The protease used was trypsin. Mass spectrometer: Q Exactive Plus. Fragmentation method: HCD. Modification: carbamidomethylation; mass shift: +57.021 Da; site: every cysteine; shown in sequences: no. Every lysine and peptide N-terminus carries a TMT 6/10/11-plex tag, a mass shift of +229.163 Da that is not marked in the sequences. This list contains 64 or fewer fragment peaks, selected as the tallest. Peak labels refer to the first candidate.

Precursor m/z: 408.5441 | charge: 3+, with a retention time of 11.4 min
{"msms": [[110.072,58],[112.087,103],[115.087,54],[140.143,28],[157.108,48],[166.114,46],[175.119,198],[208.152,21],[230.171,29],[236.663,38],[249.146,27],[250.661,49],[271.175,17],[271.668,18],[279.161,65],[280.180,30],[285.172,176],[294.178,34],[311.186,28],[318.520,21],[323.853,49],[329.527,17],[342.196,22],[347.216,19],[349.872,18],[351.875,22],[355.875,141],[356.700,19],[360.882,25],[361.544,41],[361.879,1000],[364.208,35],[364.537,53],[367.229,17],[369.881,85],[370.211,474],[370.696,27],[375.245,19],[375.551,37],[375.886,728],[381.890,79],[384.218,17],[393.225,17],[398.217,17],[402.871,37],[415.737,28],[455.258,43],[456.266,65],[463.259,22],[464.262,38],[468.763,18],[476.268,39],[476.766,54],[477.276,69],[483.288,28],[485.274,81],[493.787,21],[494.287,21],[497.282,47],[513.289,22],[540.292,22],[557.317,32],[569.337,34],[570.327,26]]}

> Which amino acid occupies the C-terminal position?
That is arginine (R).

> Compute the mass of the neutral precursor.
The neutral mass is 1222.610 Da, from (m/z − 1.00728) × 3.

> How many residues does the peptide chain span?
Number of residues: 8.

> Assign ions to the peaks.
175.119 -> y1 +R; 166.114 -> y2^2+ +R; 557.317 -> y4 +PE; 279.161 -> y4^2+; 250.661 -> b3^2+ +RGG; 157.108 -> y1-H2O; 540.292 -> y4-NH3; 370.696 -> y7-H3PO4^2+; 483.288 -> b3-NH3; 569.337 -> b4-H3PO4; 285.172 -> b4-H3PO4^2+; 398.217 -> b6-H3PO4^2+; 476.268 -> b7-H3PO4^2+; 375.886 -> precursor-H3PO4^3+; 402.871 -> precursor-NH3^3+; 112.087 -> imm. R-NH3; 230.171 -> intact tag

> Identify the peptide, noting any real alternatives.
RGGS(ph)PERR - 99%

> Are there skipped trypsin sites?
2, on the C-terminal side of R1 and R7.

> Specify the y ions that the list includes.
y1, y2 and y4.

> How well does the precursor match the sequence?
The deviation from the calculated m/z of 408.5451 is -2.5 ppm.

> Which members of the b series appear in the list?
b3.